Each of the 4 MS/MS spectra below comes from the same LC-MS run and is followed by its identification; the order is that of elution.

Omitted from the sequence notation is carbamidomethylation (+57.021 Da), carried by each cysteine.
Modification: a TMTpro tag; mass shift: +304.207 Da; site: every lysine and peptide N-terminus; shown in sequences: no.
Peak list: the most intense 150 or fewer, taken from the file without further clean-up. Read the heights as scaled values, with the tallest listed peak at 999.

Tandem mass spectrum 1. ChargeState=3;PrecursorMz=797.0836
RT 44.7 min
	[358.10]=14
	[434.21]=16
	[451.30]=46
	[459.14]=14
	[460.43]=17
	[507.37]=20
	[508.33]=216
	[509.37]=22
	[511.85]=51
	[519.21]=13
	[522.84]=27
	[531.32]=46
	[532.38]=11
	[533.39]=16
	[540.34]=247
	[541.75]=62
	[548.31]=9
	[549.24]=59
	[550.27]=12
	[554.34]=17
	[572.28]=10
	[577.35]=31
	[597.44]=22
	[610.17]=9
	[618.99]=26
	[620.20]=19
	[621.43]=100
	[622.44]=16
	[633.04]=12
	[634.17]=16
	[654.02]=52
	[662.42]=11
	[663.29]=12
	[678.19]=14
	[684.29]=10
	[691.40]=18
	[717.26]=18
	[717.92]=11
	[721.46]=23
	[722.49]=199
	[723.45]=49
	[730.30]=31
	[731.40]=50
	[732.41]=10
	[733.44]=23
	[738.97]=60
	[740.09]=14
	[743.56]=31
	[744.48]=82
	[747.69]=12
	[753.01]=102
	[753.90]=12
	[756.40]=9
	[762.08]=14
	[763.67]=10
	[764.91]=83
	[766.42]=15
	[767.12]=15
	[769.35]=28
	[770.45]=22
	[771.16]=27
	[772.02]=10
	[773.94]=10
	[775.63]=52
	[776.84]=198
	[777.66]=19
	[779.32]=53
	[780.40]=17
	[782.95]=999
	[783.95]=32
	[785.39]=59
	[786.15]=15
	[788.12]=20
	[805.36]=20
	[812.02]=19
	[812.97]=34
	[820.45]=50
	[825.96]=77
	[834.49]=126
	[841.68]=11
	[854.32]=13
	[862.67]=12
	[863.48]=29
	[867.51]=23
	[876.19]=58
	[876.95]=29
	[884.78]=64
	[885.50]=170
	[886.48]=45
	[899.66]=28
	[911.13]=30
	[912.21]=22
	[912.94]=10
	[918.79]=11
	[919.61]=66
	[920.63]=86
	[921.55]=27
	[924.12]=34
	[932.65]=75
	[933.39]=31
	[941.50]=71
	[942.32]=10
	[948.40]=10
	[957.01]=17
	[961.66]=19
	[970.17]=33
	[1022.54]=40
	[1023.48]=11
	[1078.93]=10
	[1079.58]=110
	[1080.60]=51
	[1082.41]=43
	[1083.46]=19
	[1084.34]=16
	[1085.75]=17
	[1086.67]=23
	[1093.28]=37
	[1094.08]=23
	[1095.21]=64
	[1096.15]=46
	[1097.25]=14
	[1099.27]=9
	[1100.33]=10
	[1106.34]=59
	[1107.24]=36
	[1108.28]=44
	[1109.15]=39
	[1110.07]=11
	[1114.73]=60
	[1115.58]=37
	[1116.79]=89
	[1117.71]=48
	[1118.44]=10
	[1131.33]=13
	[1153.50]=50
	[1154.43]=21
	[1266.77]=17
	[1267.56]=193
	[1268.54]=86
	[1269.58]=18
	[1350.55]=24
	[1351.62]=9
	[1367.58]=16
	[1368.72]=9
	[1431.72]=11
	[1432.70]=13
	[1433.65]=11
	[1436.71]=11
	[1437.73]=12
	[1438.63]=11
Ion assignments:
| m/z | ion |
|---|---|
| 451.30 | y1 +K |
| 508.33 | y2 +G |
| 621.43 | y3 +I |
| 722.49 | y4 +T |
| 885.50 | y5 +Y |
| 1022.54 | y6 +H |
| 1079.58 | y7 +G |
| 540.34 | y7++ |
| 618.99 | y8++ +R(cit) |
| 549.24 | b2 +ED |
| 1082.41 | b7 |
| 1153.50 | b8 +A |
| 577.35 | b8++ |
| 753.01 | b11++ +R(cit)GH |
| 834.49 | b12++ +Y |
| 941.50 | b14++ +TI |
| 867.51 | y5-H2O |
| 531.32 | b2-H2O |
| 509.37 | y2 M+1 |
| 532.38 | b2-H2O M+1 |
| 550.27 | b2 M+1 |
| 622.44 | y3 M+1 |
| 723.45 | y4 M+1 |
| 886.48 | y5 M+1 |
| 1023.48 | y6 M+1 |
| 1080.60 | y7 M+1 |
| 1083.46 | b7 M+1 |
| 1154.43 | b8 M+1 |
Top hit: EDAANNYAR(cit)GHYTIGK (confidence 90%)
Modifications: citrullination on R9; Order not fixed by the main ion series: E1-D2, A3-Y7

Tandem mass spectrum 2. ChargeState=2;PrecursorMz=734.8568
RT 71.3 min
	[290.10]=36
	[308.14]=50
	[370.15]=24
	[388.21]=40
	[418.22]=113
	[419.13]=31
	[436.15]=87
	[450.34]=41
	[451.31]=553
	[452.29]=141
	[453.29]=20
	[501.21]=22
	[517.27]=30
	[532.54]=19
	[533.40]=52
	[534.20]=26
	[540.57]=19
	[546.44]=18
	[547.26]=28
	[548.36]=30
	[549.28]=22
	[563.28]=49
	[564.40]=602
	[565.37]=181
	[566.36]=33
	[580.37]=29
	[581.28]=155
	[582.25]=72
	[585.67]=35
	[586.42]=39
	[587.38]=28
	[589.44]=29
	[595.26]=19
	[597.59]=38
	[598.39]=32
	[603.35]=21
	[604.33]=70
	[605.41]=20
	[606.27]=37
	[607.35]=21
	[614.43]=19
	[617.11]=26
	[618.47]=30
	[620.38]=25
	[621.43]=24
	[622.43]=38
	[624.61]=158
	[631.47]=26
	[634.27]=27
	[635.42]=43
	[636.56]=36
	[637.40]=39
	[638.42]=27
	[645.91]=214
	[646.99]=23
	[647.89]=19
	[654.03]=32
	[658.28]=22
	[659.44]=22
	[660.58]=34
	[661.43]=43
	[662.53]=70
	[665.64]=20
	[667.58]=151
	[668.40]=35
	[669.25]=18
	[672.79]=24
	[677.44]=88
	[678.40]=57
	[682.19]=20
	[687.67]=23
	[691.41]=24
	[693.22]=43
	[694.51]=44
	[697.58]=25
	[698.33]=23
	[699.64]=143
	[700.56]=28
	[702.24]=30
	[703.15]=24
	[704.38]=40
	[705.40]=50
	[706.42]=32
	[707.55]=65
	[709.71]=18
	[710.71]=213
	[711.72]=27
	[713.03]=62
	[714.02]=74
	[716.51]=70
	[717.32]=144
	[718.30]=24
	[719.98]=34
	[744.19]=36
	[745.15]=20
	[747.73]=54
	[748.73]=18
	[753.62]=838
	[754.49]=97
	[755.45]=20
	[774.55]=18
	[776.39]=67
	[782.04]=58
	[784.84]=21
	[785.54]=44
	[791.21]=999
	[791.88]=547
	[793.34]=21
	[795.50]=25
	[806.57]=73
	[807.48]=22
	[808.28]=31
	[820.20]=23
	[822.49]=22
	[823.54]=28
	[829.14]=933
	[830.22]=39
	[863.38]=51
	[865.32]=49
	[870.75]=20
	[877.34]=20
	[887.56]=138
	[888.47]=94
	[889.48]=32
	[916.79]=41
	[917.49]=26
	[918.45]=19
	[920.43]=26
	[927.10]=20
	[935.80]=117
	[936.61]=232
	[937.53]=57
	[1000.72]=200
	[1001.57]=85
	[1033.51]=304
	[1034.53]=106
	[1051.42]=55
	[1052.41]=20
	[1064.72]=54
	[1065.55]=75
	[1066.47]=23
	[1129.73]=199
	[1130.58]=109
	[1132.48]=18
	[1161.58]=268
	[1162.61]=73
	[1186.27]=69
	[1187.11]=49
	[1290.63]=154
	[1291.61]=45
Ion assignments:
| m/z | ion |
|---|---|
| 308.14 | y2 +EC |
| 436.15 | y3 +Q |
| 606.27 | y5 +GI |
| 693.22 | y6 +S |
| 808.28 | y7 +D |
| 865.32 | y8 +G |
| 1051.42 | y9 +W |
| 418.22 | b1 +L |
| 604.33 | b2 +W |
| 661.43 | b3 +G |
| 776.39 | b4 +D |
| 863.38 | b5 +S |
| 920.43 | b6 +G |
| 1033.51 | b7 +I |
| 1161.58 | b8 +Q |
| 1290.63 | b9 +E |
| 791.21 | y7-NH3 |
| 586.42 | b2-H2O |
| 605.41 | b2 M+1 |
| 1034.53 | b7 M+1 |
| 1052.41 | y9 M+1 |
| 1162.61 | b8 M+1 |
| 1291.61 | b9 M+1 |
Top hit: LWGDSGIQEC (confidence 99%)
Modifications: only the fixed ones; Taxon: Homo sapiens; Order not fixed by the main ion series: none

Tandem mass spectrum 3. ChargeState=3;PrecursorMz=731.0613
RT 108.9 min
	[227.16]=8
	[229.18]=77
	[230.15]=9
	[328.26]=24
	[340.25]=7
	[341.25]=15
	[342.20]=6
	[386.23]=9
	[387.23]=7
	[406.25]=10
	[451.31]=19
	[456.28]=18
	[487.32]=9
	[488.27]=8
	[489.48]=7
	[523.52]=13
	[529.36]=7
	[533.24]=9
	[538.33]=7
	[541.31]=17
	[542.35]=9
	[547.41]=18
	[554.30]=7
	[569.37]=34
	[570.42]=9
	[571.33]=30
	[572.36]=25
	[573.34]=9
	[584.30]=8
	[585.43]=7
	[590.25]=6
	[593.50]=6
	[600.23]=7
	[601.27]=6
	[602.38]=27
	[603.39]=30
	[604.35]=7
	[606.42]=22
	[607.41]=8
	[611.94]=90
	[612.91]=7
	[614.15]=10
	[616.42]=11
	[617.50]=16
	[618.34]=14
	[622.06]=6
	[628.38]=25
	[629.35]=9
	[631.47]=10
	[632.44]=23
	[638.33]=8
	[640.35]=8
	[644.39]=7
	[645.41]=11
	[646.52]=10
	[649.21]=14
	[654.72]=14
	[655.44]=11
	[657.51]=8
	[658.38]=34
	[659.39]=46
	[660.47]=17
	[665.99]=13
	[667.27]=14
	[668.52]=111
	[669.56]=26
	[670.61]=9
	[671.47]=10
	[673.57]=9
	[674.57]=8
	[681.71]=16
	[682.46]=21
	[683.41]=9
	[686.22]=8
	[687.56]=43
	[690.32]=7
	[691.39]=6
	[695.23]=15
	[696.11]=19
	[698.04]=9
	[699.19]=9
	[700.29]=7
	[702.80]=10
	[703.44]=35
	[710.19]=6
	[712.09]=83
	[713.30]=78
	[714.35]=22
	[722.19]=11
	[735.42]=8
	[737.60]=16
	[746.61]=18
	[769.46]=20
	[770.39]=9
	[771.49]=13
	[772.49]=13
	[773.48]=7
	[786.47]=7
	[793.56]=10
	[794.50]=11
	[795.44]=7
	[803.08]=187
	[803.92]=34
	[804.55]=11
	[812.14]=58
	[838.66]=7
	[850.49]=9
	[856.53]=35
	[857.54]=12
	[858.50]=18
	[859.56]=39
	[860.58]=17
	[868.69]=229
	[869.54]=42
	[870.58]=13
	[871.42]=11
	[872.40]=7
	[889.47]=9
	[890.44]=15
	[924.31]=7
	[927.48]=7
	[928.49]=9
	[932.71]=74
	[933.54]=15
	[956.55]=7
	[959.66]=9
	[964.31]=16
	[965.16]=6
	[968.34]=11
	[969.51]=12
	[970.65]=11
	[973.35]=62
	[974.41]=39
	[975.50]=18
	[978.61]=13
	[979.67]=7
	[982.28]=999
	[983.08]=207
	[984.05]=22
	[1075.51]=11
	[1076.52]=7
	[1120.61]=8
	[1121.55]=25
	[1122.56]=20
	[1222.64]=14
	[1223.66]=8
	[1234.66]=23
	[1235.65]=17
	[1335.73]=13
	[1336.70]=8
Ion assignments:
| m/z | ion |
|---|---|
| 229.18 | y2 +PL |
| 328.26 | y3 +V |
| 569.37 | y5 +LQ |
| 682.46 | y6 +L |
| 856.53 | y8 +SS |
| 606.42 | b3 +TSI |
| 611.94 | b8++ |
| 668.52 | b9++ +L |
| 712.09 | b10++ +S |
| 812.14 | b12++ +SL |
| 868.69 | b13++ +L |
| 932.71 | b14++ +Q |
| 982.28 | b15++ +V |
| 659.39 | b9-H2O++ |
| 803.08 | b12-H2O++ |
| 859.56 | b13-H2O++ |
| 570.42 | y5 M+1 |
| 607.41 | b3 M+1 |
| 683.41 | y6 M+1 |
| 857.54 | y8 M+1 |
Top hit: TSIEDQDELSSLLQVPL (confidence 90%)
Modifications: only the fixed ones; Taxon: Homo sapiens; Order not fixed by the main ion series: T1-I3, E4-E8, P16-L17

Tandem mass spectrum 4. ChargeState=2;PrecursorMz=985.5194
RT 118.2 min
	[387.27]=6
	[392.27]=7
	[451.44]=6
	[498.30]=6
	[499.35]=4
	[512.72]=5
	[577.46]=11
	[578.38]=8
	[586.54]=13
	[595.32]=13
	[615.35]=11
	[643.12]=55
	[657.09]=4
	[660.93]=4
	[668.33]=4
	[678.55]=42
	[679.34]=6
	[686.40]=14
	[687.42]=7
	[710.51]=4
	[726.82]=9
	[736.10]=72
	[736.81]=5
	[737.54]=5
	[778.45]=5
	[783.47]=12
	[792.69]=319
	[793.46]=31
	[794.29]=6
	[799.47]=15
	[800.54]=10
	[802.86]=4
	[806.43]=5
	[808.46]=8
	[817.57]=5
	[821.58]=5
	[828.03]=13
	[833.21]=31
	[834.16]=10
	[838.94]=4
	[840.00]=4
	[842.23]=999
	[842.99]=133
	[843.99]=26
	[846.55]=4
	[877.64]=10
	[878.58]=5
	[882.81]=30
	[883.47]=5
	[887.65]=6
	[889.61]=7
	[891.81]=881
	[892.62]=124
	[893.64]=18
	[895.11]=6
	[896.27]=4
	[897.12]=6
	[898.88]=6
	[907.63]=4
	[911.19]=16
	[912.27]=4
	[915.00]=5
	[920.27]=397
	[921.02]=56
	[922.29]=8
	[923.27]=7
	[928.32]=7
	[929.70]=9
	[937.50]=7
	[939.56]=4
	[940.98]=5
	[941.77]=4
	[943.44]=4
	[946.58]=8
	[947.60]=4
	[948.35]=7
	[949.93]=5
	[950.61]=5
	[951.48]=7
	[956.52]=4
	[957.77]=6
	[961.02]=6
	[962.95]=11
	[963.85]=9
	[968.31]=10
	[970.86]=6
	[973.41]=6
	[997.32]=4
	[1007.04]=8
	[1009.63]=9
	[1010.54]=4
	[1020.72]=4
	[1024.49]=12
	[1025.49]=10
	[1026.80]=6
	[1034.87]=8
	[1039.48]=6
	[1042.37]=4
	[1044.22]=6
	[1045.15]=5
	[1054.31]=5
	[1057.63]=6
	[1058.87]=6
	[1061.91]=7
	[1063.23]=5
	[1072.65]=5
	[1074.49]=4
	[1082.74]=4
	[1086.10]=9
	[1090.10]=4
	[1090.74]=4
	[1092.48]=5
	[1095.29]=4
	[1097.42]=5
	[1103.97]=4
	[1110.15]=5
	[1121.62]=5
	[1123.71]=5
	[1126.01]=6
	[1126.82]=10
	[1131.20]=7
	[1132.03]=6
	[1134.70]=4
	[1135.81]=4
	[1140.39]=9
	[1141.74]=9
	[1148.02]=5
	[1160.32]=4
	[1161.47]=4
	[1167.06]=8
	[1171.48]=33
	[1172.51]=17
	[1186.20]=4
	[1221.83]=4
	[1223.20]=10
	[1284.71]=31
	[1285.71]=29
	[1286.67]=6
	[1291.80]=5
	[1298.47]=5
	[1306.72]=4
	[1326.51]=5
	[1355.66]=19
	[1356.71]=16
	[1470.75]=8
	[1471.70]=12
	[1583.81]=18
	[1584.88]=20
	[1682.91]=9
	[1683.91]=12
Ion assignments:
| m/z | ion |
|---|---|
| 1171.48 | b8 |
| 1284.71 | b9 +I |
| 1172.51 | b8 M+1 |
| 1285.71 | b9 M+1 |
Top hit: SGETEDTFIADLVVGL (confidence 90%)
Modifications: only the fixed ones; Order not fixed by the main ion series: S1-F8, A10-L16

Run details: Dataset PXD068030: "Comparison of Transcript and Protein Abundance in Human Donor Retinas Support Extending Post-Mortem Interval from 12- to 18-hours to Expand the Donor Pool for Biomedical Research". Sample origin: Homo sapiens. The sample: material: retina (macular punch inferior to fovea); mixed in multiplex: post-mortem interval 12 h and 18 h, 7 donors; fraction: high pH fraction 22% acetonitrile. Protein digestion was performed with trypsin. MS/MS on Orbitrap Eclipse, fragmentation by CID. Fragment tolerance: 0.5 m/z.